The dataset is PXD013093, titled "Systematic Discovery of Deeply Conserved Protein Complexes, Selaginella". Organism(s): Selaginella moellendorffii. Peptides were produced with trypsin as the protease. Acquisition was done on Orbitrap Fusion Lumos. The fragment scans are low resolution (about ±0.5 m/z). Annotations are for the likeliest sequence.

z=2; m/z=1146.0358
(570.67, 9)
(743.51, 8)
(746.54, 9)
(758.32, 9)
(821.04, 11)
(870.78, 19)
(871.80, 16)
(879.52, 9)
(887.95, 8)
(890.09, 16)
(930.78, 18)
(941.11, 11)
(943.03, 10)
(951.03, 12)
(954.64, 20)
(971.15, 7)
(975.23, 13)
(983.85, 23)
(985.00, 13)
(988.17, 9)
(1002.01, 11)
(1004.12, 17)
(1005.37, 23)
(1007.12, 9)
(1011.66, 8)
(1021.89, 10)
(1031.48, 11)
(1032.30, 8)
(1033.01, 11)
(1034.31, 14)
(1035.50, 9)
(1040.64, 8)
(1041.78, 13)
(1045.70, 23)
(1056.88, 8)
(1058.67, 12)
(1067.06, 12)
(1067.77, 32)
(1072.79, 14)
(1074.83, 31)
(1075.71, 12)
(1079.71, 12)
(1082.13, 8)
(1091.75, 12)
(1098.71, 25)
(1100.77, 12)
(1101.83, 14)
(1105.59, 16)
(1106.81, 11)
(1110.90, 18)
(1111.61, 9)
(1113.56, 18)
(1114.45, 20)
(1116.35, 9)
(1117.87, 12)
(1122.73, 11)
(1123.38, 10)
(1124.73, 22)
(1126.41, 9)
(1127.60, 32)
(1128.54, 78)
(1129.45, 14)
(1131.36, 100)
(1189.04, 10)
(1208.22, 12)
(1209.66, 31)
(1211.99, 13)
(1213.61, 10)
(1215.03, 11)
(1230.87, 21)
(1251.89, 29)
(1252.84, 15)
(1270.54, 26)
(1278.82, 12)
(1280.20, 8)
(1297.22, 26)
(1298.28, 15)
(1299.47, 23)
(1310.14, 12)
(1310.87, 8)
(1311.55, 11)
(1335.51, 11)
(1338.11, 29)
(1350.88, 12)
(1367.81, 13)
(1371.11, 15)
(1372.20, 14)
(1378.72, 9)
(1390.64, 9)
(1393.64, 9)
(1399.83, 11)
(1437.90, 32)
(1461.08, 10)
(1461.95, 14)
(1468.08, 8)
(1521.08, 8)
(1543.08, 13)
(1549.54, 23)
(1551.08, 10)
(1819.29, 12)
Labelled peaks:
- 1437.90: y13+
- 1067.77: y9+
- 1251.89: y11+
- 954.64: y8+
- 1252.84: y11+ isotope
- 1072.79: y19++
- 1350.88: y12+
- 1551.08: y14+
- 1040.64: b9+
ID: M(ox)YMADIISVLALTM(ox)SEEGER 75% / MYM(ox)ADIISVLALTM(ox)SEEGER 15%
The site of the modification is ambiguous.